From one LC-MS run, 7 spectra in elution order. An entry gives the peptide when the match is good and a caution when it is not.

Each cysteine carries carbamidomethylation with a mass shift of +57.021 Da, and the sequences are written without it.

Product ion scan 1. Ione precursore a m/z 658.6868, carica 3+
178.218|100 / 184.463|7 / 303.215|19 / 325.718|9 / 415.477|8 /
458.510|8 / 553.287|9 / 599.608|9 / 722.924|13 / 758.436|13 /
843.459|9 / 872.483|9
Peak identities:
  303.215 y2
  758.436 y12^2+
  722.924 y11^2+
  872.483 y14^2+
Putative peptide: ETNNAAIIMKIDK[GG]DKR [50%]; alternatively ETNNAAIIMK[GG]IDKDKR [35%]

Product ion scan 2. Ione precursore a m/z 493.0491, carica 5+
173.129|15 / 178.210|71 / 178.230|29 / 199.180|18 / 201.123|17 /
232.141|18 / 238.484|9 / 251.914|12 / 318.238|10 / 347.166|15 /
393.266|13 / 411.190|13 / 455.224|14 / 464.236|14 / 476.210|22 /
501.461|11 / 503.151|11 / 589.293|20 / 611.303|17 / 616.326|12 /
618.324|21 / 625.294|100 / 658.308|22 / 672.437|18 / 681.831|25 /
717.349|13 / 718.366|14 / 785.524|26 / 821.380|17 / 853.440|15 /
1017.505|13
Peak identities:
  625.294 y11^2+
  681.831 y12^2+
  658.308 y5
  853.440 b7-H2O
  411.190 y6^2+
Putative peptide: LGTEK[GG]EVEVIGGADKYHSVCR [60%]

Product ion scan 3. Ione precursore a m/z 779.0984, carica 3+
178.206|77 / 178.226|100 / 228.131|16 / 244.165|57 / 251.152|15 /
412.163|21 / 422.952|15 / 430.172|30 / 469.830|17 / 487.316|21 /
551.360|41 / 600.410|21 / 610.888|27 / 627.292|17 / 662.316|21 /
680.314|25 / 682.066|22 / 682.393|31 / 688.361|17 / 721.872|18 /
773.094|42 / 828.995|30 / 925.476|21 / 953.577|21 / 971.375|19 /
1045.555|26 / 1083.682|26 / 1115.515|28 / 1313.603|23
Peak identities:
  244.165 y4^2+
  773.094 p-H2O^3+
  430.172 b3
  610.888 y10^2+
  1045.555 b17^2+
  1083.682 y9
  680.314 b5
  487.316 y4
  600.410 y5
  662.316 b11^2+
  953.577 y16^2+
  412.163 b3-H2O
  251.152 internal HL
Putative peptide: EYHHLHQAVHAAK[GG]VILQVK [90%]

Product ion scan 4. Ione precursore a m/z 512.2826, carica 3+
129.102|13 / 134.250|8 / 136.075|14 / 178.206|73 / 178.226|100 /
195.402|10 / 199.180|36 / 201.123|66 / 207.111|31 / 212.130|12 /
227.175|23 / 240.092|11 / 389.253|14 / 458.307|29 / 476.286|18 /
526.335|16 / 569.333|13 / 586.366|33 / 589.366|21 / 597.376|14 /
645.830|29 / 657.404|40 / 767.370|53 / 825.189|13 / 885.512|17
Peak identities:
  199.180 a2
  645.830 y10-H2O^2+
  227.175 b2
  589.366 y4
  476.286 y3
  389.253 y2
  129.102 y1-H2O
Putative peptide: LLQTMDMIISK[GG]K [85%]

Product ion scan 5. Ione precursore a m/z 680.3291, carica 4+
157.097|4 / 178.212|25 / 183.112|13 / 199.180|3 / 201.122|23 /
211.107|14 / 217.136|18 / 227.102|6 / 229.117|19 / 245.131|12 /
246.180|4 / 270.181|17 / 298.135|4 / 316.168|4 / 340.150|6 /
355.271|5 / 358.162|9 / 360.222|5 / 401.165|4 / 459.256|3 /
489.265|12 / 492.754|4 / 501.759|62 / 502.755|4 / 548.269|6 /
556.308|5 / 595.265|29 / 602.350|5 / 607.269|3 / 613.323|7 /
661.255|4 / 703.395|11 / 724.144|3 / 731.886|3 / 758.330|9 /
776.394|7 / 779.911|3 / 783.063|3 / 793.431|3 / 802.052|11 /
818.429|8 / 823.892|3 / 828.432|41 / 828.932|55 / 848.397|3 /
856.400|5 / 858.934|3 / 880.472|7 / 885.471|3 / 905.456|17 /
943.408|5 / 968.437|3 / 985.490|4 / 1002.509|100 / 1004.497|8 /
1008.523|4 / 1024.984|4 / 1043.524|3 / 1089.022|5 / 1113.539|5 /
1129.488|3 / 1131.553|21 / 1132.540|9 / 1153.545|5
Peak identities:
  595.265 y4
  217.136 a2
  245.131 b2
  758.330 y5
  1153.545 y18^2+
  1089.022 y17^2+
  943.408 y7
  316.168 b3
  1024.984 y15^2+
  298.135 y4^2+
  968.437 y14^2+
  1129.488 y8
Putative peptide: MLAPEGALNIHEK[GG]AWNAYPYCR [90%]

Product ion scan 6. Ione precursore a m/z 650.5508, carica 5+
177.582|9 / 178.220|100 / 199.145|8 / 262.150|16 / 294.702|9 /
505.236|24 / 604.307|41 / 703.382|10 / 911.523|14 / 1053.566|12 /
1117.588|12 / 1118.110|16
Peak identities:
  604.307 y5
  505.236 y4
  262.150 y2
  911.523 b14^2+
  1117.588 b18^2+
  703.382 y6
  199.145 internal VV
Putative peptide: LKPVHGLIFLFK[GG]WQPGEEPAGSVVQDSR [35%]; alternatively LK[GG]PVHGLIFLFKWQPGEEPAGSVVQDSR [25%]

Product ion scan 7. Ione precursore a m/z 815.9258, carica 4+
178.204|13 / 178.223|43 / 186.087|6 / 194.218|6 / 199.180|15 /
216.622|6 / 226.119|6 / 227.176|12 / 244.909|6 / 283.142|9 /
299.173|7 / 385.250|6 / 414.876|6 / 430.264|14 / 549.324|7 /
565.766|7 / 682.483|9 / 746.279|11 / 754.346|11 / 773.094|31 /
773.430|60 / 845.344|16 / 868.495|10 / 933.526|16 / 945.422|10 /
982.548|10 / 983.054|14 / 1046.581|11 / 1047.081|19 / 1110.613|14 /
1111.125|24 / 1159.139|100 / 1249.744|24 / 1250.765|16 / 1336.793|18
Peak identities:
  1159.139 y22^2+
  773.430 y22^3+ 13C
  773.094 y22^3+
  1047.081 y19^2+ 13C
  845.344 b8
  430.264 y4
  983.054 y17^2+ 13C
  1110.613 y21^2+
  1046.581 y19^2+
  746.279 b7
  868.495 y15^2+
  982.548 y17^2+
  283.142 internal PGAG
  299.173 b3
  186.087 b2
  226.119 internal PGA
Putative peptide: NAIDDGCVVPGAGAVEVAMAEALIKHK[GG]PSVK [45%]; alternatively NAIDDGCVVPGAGAVEVAMAEALIK[GG]HKPSVK [45%]

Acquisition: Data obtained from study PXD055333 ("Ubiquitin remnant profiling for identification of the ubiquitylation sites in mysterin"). This one is from Homo sapiens. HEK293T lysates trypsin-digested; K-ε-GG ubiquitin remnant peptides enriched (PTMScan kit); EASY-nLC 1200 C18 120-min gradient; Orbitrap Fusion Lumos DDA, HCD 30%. Sample details: strain: HEK293T; material: cells; genotype: mysterin ATPase mutant (K2426A/K2775A) overexpression; extract: K-ε-GG ubiquitin remnant peptide enrichment. The protein sample was treated with trypsin for digestion. Fragmentation by HCD; spectra measured on Orbitrap Fusion Lumos.